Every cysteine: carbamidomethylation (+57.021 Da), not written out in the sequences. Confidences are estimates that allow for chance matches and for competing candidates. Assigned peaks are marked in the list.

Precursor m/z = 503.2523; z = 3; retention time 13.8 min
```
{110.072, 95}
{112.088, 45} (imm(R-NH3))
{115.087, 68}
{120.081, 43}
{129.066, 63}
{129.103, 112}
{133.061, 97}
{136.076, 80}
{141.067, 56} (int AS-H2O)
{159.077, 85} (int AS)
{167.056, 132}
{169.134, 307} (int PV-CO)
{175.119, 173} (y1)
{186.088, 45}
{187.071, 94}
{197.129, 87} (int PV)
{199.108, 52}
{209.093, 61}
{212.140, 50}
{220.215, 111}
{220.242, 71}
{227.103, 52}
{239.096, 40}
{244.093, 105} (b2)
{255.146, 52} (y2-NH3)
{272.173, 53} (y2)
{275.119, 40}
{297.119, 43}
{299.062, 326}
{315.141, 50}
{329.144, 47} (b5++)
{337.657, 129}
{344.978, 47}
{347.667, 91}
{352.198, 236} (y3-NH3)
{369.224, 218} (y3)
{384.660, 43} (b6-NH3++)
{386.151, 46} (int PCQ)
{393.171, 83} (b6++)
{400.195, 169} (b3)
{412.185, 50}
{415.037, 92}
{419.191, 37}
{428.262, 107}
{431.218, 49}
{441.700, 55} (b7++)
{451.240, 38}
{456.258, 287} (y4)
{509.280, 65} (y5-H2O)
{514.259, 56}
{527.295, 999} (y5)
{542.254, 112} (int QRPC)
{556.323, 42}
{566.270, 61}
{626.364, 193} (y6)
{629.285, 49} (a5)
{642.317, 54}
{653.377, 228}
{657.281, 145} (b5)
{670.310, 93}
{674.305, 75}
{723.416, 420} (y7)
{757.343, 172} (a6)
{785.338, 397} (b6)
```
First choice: DQRPCQPVASPPR - 99%
Modifications: only the fixed ones
Molecular formula: C62H102N22O20S
Precursor mass error: -0.7 ppm
Intensity explained: 61%
Backbone bonds with an ion: 10 of 12
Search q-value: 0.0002
Taxon: Toxoplasma gondii
Measured neutral mass: 1506.735 Da
Residues whose order the peaks leave open: D1-Q2, P4-C5

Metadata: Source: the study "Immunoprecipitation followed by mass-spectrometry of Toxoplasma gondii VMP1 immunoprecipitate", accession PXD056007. The sample was prepared from Toxoplasma gondii RH. Conditions of this sample: strain: RH TIR1; material: tachyzoites grown in human foreskin fibroblasts; genotype: VMP1 auxin-inducible degron, HA-tagged; treatment: no auxin (IAA); time: 48 h post-infection; extract: anti-HA immunoprecipitate. Digestion: trypsin. Peptides were fragmented with HCD and the spectra were recorded on Q Exactive HF.